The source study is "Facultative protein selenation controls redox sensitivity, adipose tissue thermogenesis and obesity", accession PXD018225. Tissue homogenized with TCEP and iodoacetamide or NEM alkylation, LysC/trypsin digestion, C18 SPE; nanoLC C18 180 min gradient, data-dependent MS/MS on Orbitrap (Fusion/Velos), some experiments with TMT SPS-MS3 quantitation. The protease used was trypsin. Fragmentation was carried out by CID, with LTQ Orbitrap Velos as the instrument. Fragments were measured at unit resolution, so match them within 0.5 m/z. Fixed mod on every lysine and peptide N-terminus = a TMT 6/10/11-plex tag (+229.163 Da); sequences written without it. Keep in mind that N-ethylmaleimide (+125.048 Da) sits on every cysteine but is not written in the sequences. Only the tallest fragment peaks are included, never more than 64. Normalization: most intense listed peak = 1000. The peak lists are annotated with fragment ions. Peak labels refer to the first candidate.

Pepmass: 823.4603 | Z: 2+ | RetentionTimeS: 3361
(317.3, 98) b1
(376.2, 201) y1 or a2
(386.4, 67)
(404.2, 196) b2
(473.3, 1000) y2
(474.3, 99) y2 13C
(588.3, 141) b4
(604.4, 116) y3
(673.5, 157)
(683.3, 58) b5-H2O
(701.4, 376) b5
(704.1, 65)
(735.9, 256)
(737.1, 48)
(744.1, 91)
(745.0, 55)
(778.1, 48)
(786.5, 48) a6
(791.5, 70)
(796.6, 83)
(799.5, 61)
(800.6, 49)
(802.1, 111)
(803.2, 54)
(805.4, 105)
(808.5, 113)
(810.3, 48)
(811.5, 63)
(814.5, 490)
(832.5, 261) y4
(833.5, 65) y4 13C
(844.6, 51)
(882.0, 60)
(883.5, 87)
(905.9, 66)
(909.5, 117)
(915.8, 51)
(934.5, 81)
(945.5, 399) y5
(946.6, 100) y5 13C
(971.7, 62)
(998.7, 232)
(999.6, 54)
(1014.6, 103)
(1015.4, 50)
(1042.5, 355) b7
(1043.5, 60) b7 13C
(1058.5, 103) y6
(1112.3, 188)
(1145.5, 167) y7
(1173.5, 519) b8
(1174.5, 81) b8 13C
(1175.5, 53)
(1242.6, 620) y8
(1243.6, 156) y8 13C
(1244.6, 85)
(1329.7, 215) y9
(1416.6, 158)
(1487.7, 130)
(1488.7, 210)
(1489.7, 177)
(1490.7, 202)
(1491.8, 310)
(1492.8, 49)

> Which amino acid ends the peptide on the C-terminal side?
K, lysine.

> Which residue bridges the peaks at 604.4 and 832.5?
It works out to 228.1, which fits cysteine (C) with N-ethylmaleimide (residue mass 228.1).

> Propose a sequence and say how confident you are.
SSPSIICMPK
Match probability: 99%
Close rivals: none